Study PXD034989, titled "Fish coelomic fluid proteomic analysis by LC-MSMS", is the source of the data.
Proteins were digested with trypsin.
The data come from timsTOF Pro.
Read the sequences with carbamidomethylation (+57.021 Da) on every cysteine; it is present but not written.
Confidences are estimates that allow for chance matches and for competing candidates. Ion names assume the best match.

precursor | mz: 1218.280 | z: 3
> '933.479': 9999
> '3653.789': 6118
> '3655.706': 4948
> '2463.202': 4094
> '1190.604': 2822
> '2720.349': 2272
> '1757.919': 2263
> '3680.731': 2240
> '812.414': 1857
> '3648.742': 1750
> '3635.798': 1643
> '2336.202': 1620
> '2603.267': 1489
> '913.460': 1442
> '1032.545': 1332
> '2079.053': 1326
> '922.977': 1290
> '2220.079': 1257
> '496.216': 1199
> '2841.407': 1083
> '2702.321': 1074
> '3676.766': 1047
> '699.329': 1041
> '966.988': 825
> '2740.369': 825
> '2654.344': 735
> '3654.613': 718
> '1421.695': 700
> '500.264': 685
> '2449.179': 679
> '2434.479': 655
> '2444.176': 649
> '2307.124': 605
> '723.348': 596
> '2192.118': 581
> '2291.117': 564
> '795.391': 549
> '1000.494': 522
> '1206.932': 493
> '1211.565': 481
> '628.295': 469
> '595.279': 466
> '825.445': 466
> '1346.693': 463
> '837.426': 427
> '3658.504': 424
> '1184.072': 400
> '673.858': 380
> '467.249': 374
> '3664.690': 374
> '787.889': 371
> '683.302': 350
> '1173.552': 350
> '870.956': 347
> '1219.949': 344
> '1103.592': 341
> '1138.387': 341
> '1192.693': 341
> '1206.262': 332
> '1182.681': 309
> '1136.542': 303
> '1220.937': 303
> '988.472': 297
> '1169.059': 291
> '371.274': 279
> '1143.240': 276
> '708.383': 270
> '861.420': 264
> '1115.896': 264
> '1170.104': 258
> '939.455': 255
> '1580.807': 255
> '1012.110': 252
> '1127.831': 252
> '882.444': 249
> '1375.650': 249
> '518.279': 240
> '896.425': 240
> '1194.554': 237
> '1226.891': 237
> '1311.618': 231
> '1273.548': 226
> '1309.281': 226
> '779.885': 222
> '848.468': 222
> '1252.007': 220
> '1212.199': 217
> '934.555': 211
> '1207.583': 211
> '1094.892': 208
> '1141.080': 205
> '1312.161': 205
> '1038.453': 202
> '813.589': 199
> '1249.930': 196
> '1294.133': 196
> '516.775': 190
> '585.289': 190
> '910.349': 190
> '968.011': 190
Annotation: y4 = 496.216 | y5 +V = 595.279 | y6 +Q = 723.348 | y8 +PL = 933.479 | y8^2 = 467.249 | y9 +V = 1032.545 | y9^2 = 516.775 | y10 +A = 1103.592 | y11 +S = 1190.604 | y13 +GV = 1346.693 | y13^2 = 673.858 | y17 = 1757.919 | y18^2 +S = 922.977 | y20 +FS = 2079.053 | y21 +L = 2192.118 | y23 +GS = 2336.202 | y27 = 2740.369 | y28 +T = 2841.407 | b5 = 628.295 | b6 +A = 699.329 | b7 +L = 812.414 | b8 +T = 913.460 | b9 +S = 1000.494 | b21 = 2220.079 | b22 +S = 2307.124 | b24 +GV = 2463.202 | b27 +SAV = 2720.349 | y14-H2O^2 = 708.383 | y17-NH3^2 = 870.956 | b7-NH3 = 795.391 | b8-NH3 = 896.425 | b26-H2O = 2603.267 | b27-H2O = 2702.321
Best hit: QELQEALTSM(+15.99)GLGSLFSSPNLSGVSAVPLQVSSM(+15.99)R (prob. 99%)
Modified residues: oxidation on M10 and oxidation on M34
Molecular formula: C155H258N42O55S2
Theoretical neutral mass: 3651.8124 Da
Explained intensity: 54%
Cleavages seen: 19 of 34
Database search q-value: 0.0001
Residues whose order the peaks leave open: Q1-E5, M10-L12, G13-S14, F16-S17, P19-L21, G23-V24, P28-L29, S32-R35